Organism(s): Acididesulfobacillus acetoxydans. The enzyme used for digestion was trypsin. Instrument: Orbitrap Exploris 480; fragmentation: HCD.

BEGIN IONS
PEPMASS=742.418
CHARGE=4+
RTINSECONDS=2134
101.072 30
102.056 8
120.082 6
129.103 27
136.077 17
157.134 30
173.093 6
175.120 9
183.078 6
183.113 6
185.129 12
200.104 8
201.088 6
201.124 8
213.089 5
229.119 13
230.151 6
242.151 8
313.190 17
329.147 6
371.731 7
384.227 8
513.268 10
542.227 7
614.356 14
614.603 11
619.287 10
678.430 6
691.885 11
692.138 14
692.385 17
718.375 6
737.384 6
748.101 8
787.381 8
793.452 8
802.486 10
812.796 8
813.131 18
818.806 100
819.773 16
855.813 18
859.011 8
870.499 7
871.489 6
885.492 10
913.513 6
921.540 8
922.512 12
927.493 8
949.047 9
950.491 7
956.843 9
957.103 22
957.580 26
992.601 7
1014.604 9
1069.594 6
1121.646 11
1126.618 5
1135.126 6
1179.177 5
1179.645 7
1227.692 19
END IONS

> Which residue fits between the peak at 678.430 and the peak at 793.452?
Observed difference: 115.022. Matching residue: aspartate (D). Residue mass: 115.027.

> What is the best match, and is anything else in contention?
{"ALQAEPDTNNPVLKQILEAKDYLVKR": "99%"}

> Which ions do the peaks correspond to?
101.072 Imm-Q, 102.056 Imm-E, 136.077 Imm-Y, 157.134 a2, 173.093 internal AE-28, 175.120 y1, 183.078 internal AE-18, 185.129 b2, 200.104 internal QA, 201.088 internal AE, 213.089 internal PD, 242.151 internal LQ, 313.190 b3, 329.147 internal QAE, 384.227 b4, 513.268 b5, 542.227 internal PDTNN, 678.430 y5, 737.384 b14-18^2, 748.101 y19^3, 793.452 y6, 802.486 y13^2, 818.806 y21^3, 859.011 y14^2, 885.492 y23^3, 921.540 y7, 957.103 y16^2, 992.601 y8, 1121.646 y9, 1179.177 y20^2, 1227.692 y21^2

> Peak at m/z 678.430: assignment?
You are looking at y5 at m/z 678.430, which corresponds to the last 5 residues (YLVKR), charge 1+.

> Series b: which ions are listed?
b2, b3, b4 and b5.

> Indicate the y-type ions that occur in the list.
y1, y5, y6, y7, y8, y9, y13, y14, y16, y19, y20, y21 and y23.